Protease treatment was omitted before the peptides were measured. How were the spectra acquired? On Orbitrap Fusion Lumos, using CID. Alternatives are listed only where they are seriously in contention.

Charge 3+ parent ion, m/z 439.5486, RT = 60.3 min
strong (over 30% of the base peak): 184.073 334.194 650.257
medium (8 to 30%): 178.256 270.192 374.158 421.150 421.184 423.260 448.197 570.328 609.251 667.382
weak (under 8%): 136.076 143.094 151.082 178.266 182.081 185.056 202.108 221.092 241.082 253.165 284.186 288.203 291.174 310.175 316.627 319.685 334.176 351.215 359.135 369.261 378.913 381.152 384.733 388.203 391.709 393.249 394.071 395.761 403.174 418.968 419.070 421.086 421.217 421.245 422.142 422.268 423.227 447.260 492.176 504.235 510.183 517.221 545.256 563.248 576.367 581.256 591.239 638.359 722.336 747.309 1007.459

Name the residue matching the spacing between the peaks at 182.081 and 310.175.
gap=128.094; residue=lysine (K); residue mass=128.095

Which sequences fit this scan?
* HYFSDPFLKY [confident]

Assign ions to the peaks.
[(136.076, "imm(Y)"), (182.081, "y1"), (310.175, "y2"), (316.627, "b5-H2O(2+)"), (334.194, "y5(2+)"), (374.158, "b6(2+)"), (391.709, "y6(2+)"), (423.260, "y3"), (448.197, "b3"), (504.235, "b8(2+)"), (517.221, "b4-H2O"), (570.328, "y4"), (650.257, "b5"), (667.382, "y5"), (747.309, "b6"), (1007.459, "b8")]

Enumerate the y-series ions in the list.
y1, y2, y3, y4, y5 and y6.

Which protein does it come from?
Serum paraoxonase/arylesterase 2 (PON2, Q15165), residues 183 to 192.